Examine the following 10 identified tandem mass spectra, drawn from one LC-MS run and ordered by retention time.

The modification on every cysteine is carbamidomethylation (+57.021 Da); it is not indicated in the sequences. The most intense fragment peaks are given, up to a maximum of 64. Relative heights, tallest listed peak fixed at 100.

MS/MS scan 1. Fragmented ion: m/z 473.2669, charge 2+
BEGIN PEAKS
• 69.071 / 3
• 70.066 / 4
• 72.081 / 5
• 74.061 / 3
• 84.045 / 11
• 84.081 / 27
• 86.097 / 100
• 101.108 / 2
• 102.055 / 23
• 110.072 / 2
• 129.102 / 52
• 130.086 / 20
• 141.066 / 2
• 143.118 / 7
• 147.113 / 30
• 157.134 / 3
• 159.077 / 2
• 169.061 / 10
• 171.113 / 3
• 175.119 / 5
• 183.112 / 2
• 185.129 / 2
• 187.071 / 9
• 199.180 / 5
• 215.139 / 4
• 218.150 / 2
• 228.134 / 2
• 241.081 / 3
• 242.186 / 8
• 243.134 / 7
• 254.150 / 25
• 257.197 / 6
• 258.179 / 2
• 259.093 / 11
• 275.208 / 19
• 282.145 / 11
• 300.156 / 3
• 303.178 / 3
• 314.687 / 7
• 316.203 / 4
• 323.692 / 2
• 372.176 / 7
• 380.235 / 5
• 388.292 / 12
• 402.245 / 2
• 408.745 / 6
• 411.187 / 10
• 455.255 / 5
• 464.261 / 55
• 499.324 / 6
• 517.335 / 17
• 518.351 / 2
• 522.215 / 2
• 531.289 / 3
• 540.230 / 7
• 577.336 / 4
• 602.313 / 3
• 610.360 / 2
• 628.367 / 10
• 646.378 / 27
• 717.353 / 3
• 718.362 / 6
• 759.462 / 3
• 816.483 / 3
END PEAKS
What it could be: {"EGIEEIKK": "very strong"}
Bonds covered: 7 of 7; Stretches of unproven order: none
Peaks accounted for: y(1) at 147.113; y(2) at 275.208; y(3) at 388.292; y(4) at 517.335; y(5) at 646.378; y(5)++ at 323.692; y(6) at 759.462; y(6)++ at 380.235; y(7) at 816.483; y(7)++ at 408.745; b(2) at 187.071; b(3) at 300.156; y(1)-H2O at 129.102; y(1)-NH3 at 130.086; y(2)-H2O at 257.197; y(2)-NH3 at 258.179; y(4)-H2O at 499.324; y(5)-H2O at 628.367; y(5)-H2O++ at 314.687; b(2)-H2O at 169.061; b(3)-H2O at 282.145; b(4)-H2O at 411.187; b(5)-H2O at 540.230; a(1) at 102.055; a(2) at 159.077; parent-H2O++ at 464.261; int GI-CO at 143.118; int GI at 171.113; int IE-CO at 215.139; int EE-H2O at 241.081; int IK at 242.186; int IE at 243.134; int EE at 259.093; int IEE at 372.176; immonium E-H2O at 84.045; immonium K-NH3 at 84.081; immonium L/I at 86.097; immonium K at 101.108

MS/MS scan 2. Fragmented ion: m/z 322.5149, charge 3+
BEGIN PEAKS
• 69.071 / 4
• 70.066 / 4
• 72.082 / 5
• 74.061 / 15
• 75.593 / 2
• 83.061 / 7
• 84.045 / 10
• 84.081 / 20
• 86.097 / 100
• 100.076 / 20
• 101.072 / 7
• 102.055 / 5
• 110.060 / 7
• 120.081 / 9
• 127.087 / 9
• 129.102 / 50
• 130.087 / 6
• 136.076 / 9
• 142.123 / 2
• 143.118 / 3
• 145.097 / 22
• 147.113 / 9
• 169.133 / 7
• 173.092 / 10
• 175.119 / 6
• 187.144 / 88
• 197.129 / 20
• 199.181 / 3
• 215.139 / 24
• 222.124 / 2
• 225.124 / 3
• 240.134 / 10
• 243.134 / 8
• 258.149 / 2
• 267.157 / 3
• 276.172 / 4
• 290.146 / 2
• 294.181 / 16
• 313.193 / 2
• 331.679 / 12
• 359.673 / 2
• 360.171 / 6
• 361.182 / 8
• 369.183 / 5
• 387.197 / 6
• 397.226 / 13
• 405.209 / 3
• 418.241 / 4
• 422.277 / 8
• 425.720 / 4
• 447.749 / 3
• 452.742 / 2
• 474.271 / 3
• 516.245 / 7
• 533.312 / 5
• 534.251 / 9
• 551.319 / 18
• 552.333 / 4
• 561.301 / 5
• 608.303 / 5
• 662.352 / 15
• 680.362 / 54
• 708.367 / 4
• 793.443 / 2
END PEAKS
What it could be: {"ATIEEKFK": "very strong"}
Bonds covered: 7 of 7; Stretches of unproven order: none
Peaks accounted for: y(1) at 147.113; y(1)++ at 74.061; y(2) at 294.181; y(3) at 422.277; y(4) at 551.319; y(5) at 680.362; y(6) at 793.443; y(6)++ at 397.226; y(7)++ at 447.749; b(2) at 173.092; y(1)-H2O at 129.102; y(1)-NH3 at 130.087; y(2)-H2O at 276.172; y(4)-H2O at 533.312; y(4)-H2O++ at 267.157; y(5)-H2O at 662.352; y(5)-H2O++ at 331.679; a(2) at 145.097; int TI-CO at 187.144; int TI-H2O at 197.129; int TI at 215.139; int IE-H2O at 225.124; int IE at 243.134; immonium E-H2O at 84.045; immonium K-NH3 at 84.081; immonium L/I at 86.097; immonium E at 102.055; immonium F at 120.081

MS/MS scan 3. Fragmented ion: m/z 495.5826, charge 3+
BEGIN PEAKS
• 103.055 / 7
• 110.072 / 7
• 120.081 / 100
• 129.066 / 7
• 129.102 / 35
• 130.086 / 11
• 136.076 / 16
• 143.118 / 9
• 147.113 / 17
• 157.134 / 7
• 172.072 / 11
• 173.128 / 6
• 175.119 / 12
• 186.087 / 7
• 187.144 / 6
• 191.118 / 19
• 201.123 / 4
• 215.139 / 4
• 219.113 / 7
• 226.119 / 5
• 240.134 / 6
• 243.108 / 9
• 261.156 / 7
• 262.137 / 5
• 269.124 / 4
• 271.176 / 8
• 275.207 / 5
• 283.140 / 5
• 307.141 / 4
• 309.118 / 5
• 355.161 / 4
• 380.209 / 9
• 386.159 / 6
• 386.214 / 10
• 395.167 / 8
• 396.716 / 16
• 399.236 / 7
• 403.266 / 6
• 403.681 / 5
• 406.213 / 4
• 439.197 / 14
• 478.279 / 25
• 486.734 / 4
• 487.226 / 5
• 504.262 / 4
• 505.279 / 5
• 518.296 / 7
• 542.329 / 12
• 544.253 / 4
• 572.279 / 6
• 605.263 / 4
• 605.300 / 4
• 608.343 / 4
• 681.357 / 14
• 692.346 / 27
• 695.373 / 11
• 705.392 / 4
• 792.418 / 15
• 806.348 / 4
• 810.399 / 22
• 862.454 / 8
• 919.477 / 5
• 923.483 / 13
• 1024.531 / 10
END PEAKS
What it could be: {"FAGNATIEYDQKK": "very strong"}
Bonds covered: 9 of 12; Stretches of unproven order: F1-A2, G3-A5
Peaks accounted for: y(1) at 147.113; y(2) at 275.207; y(3) at 403.266; y(4) at 518.296; y(5) at 681.357; y(6) at 810.399; y(7) at 923.483; y(8) at 1024.531; b(2) at 219.113; y(1)-H2O at 129.102; y(1)-NH3 at 130.086; b(6)-H2O at 544.253; a(2) at 191.118; int AGN at 243.108; immonium F at 120.081; immonium Y at 136.076

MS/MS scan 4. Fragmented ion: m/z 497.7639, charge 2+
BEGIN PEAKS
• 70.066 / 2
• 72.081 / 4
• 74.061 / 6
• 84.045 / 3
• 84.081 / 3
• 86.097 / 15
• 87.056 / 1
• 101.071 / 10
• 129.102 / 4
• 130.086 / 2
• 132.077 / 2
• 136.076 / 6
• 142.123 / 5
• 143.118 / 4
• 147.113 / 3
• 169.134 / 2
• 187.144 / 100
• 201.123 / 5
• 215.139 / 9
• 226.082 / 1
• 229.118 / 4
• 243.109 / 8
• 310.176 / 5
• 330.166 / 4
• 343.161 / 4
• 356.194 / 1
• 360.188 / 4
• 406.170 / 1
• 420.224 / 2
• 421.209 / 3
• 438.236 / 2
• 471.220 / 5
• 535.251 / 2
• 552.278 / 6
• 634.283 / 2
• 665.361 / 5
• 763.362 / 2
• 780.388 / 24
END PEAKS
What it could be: {"TIDINQYK": "very strong"}
Bonds covered: 6 of 7; Stretches of unproven order: T1-I2
Peaks accounted for: y(1) at 147.113; y(2) at 310.176; y(3) at 438.236; y(4) at 552.278; y(5) at 665.361; y(6) at 780.388; b(2) at 215.139; b(3) at 330.166; y(1)-H2O at 129.102; y(1)-NH3 at 130.086; y(3)-H2O at 420.224; y(3)-NH3 at 421.209; y(4)-NH3 at 535.251; y(6)-NH3 at 763.362; a(1) at 74.061; a(2) at 187.144; int ID-CO at 201.123; int ID at 229.118; int NQ at 243.109; int DIN at 343.161; int INQ at 356.194; int NQY at 406.170; int DINQ at 471.220; immonium Q-NH3 at 84.045; immonium K-NH3 at 84.081; immonium L/I at 86.097; immonium N at 87.056; immonium Q at 101.071; immonium Y at 136.076

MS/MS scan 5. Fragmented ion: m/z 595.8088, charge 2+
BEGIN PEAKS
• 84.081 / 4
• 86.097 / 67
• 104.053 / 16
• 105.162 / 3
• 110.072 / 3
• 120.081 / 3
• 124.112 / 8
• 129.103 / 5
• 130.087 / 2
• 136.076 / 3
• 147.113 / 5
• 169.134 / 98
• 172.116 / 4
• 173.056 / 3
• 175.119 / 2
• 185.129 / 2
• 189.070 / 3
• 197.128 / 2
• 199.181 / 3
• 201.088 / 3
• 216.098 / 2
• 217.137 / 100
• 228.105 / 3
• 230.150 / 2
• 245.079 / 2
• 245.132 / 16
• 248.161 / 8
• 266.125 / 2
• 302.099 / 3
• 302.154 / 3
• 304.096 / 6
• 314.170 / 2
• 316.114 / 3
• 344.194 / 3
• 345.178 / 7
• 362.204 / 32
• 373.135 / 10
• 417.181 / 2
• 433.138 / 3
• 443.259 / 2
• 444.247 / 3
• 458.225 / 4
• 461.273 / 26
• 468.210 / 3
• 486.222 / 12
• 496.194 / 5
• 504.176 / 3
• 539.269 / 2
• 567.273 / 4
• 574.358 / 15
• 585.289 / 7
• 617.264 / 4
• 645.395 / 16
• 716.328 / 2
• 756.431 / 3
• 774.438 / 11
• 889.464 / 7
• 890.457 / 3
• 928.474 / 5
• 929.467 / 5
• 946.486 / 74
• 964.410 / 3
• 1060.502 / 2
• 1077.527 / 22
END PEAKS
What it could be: {"IMGDEALVNTK": "very strong"}
Bonds covered: 10 of 10; Stretches of unproven order: none
Peaks accounted for: y(1) at 147.113; y(2) at 248.161; y(3) at 362.204; y(4) at 461.273; y(5) at 574.358; y(6) at 645.395; y(7) at 774.438; y(8) at 889.464; y(9) at 946.486; y(10) at 1077.527; y(10)++ at 539.269; b(2) at 245.132; b(3) at 302.154; b(4) at 417.181; b(6) at 617.264; y(1)-H2O at 129.103; y(1)-NH3 at 130.087; y(2)-H2O at 230.150; y(3)-H2O at 344.194; y(3)-NH3 at 345.178; y(4)-H2O at 443.259; y(4)-NH3 at 444.247; y(7)-H2O at 756.431; y(9)-H2O at 928.474; y(9)-NH3 at 929.467; y(10)-NH3 at 1060.502; a(2) at 217.137; int GD at 173.056; int AL at 185.129; int MG at 189.070; int EA at 201.088; int NT at 216.098; int DE at 245.079; int GDE at 302.099; int MGD at 304.096; int EAL at 314.170; int DEA at 316.114; int GDEA at 373.135; int MGDE at 433.138; immonium K-NH3 at 84.081; immonium L/I at 86.097; immonium M at 104.053

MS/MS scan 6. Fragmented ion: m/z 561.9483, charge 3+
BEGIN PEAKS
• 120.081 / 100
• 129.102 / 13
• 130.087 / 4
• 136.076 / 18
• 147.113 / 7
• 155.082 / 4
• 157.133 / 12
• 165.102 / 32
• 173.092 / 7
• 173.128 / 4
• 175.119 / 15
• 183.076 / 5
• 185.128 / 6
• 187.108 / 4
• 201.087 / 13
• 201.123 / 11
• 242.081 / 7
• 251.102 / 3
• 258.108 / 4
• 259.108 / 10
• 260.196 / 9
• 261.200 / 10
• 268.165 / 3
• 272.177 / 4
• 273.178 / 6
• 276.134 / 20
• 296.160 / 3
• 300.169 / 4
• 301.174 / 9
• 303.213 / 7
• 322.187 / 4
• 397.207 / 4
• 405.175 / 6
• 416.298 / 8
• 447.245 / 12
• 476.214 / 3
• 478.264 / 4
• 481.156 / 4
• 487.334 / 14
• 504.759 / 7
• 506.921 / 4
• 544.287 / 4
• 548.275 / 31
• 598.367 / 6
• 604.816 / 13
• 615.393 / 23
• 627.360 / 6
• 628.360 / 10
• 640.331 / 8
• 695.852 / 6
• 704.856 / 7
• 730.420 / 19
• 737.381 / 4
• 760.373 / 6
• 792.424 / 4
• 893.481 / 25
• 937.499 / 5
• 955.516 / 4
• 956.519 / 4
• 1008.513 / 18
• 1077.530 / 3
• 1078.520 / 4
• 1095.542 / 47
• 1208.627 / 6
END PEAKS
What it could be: {"FQEAISDYDQALKR": "very strong"}
Bonds covered: 12 of 13; Stretches of unproven order: F1-Q2
Peaks accounted for: y(1) at 175.119; y(2) at 303.213; y(3) at 416.298; y(4) at 487.334; y(5) at 615.393; y(6) at 730.420; y(7) at 893.481; y(7)++ at 447.245; y(8) at 1008.513; y(8)++ at 504.759; y(9) at 1095.542; y(9)++ at 548.275; y(10) at 1208.627; y(10)++ at 604.816; y(11)++ at 640.331; y(12)++ at 704.856; b(2) at 276.134; b(3) at 405.175; b(4) at 476.214; y(5)-NH3 at 598.367; y(9)-H2O at 1077.530; y(9)-NH3 at 1078.520; y(12)-H2O++ at 695.852; y(13)-NH3++ at 760.373; b(2)-NH3 at 259.108; int AI-CO at 157.133; int EA-CO at 173.092; int IS-CO at 173.128; int EA-H2O at 183.076; int AI at 185.128; int EA at 201.087; int IS at 201.123; int QE at 258.108; int SDYD at 481.156; immonium F at 120.081; immonium Y at 136.076

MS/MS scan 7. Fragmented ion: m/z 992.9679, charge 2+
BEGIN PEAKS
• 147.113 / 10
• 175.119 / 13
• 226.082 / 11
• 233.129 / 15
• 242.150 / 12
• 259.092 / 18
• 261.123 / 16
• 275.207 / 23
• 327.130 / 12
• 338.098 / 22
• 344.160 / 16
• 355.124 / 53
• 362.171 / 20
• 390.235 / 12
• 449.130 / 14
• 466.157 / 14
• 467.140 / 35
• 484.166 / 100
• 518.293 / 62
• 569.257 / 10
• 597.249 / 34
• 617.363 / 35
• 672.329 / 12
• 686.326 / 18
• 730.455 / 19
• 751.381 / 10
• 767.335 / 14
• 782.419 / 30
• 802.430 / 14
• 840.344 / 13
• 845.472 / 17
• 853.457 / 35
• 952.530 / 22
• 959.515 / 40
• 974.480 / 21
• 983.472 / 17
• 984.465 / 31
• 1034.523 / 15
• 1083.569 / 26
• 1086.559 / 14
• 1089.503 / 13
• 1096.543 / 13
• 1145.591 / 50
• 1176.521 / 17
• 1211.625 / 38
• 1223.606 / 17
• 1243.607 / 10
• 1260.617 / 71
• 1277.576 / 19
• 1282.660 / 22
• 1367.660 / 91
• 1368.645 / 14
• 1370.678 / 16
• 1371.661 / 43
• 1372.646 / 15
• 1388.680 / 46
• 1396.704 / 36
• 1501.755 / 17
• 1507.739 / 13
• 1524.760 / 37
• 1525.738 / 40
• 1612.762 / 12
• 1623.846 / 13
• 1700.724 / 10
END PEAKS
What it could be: {"(pyro)-QNEEIQDWNDIVGADKK": "very strong"}
Bonds covered: 14 of 16; Stretches of unproven order: Q1-N2, G13-A14
Peaks accounted for: y(1) at 147.113; y(2) at 275.207; y(3) at 390.235; y(5) at 518.293; y(6) at 617.363; y(7) at 730.455; y(8) at 845.472; y(9) at 959.515; y(10) at 1145.591; y(11) at 1260.617; y(12) at 1388.680; y(13) at 1501.755; y(13)++ at 751.381; b(2) at 226.082; b(3) at 355.124; b(4) at 484.166; b(5) at 597.249; b(7) at 840.344; y(11)-NH3 at 1243.607; y(12)-H2O at 1370.678; y(12)-NH3 at 1371.661; y(12)-NH3++ at 686.326; b(3)-NH3 at 338.098; b(4)-H2O at 466.157; b(4)-NH3 at 467.140; a(3) at 327.130; a(5) at 569.257; parent-NH3++ at 984.465; int IQ at 242.150; int EE at 259.092

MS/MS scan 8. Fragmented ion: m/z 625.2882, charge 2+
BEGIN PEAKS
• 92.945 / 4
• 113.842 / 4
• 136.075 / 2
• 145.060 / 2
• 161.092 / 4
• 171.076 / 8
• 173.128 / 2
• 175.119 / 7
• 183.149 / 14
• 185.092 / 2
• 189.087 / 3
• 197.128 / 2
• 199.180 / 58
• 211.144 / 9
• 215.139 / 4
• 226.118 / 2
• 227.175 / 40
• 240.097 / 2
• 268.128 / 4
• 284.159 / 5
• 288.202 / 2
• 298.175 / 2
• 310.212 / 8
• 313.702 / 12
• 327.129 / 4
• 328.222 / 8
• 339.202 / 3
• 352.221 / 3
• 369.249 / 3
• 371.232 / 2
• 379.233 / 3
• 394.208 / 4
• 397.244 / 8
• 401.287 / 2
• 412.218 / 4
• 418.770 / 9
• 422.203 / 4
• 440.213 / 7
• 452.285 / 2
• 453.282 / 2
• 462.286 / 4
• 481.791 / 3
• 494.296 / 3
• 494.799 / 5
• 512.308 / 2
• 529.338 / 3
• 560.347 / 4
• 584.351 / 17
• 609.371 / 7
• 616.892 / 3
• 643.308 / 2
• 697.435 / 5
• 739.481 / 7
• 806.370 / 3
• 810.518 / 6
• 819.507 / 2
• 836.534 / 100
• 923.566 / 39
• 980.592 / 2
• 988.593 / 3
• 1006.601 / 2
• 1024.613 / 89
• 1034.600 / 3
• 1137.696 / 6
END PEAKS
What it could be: {"SGEGLYSFFDK": "strong"}
Bonds covered: 3 of 10; Stretches of unproven order: S1-G2, E3-L5, S7-K11
Peaks accounted for: y(5) at 643.308; y(6) at 806.370; b(2) at 145.060; immonium Y at 136.075
Probably mixed in: ILTSPIPQLIR, 2+, precursor 625.89. Ions: y(1) at 175.119; b(2) at 227.175; y(2) at 288.202; b(3) at 328.222; y(3) at 401.287; b(5) at 512.308; y(6) at 739.481; y(7) at 836.534; y(8) at 923.566; y(9) at 1024.613; y(10) at 1137.696

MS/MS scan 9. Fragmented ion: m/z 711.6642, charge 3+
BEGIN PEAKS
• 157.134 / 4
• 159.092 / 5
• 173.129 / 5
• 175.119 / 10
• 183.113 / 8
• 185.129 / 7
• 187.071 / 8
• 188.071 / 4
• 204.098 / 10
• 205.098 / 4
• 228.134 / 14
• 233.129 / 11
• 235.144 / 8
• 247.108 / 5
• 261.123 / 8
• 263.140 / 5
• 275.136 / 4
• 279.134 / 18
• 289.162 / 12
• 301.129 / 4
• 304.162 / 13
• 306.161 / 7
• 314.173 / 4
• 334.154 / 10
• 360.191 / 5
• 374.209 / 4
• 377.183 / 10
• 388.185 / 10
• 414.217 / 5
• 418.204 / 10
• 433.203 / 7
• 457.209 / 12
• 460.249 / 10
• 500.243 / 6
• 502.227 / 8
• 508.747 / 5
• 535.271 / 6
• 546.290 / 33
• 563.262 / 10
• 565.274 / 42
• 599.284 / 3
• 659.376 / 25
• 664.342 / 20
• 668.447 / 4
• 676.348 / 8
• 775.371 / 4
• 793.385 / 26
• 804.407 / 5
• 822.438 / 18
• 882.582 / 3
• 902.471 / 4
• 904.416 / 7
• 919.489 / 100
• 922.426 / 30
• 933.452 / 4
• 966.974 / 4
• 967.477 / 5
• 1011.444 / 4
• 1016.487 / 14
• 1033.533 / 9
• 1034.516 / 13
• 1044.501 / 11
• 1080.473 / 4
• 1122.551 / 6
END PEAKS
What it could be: {"LAEFASYNDSLEEVFENR": "very strong"}
Bonds covered: 10 of 17; Stretches of unproven order: L1-A2, F4-D9, S10-L11
Peaks accounted for: y(1) at 175.119; y(2) at 289.162; y(3) at 418.204; y(4) at 565.274; y(5) at 664.342; y(6) at 793.385; y(7) at 922.426; y(9) at 1122.551; b(2) at 185.129; b(3) at 314.173; b(9) at 1011.444; y(6)-H2O at 775.371; y(7)-H2O at 904.416; b(10)-H2O at 1080.473; a(2) at 157.134

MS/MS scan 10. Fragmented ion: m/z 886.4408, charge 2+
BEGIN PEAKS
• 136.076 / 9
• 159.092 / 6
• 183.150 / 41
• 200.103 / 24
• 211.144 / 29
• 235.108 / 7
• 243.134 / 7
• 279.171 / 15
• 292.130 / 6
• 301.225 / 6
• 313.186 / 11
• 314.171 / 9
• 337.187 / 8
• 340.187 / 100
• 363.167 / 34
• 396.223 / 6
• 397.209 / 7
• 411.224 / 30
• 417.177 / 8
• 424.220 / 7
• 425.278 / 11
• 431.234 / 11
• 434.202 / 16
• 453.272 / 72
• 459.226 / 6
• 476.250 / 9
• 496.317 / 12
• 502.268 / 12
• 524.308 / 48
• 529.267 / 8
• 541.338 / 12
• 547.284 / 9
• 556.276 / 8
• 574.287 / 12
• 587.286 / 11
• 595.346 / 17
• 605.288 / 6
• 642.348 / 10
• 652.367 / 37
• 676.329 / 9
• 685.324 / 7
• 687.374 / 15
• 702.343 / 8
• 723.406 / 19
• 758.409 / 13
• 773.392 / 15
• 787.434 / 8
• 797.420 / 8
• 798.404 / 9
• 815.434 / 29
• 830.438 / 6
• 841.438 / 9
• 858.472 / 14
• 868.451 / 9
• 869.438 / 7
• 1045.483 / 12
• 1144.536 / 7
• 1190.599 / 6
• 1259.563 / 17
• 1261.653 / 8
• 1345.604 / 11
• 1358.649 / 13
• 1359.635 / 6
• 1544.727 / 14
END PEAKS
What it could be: {"QVSVVDVYEYIMNGR": "strong"}
Bonds covered: 3 of 14; Stretches of unproven order: Q1-V2, S3-V5, V7-R15
Peaks accounted for: y(9) at 1144.536; y(10) at 1259.563; y(13) at 1544.727; b(4)-H2O at 396.223; b(4)-NH3 at 397.209; immonium Y at 136.076

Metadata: The sample originates from Segatella baroniae B14. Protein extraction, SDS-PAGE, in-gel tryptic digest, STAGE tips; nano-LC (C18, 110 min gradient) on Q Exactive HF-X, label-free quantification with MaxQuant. The protein sample was treated with trypsin for digestion. Note that fragmentation was by HCD.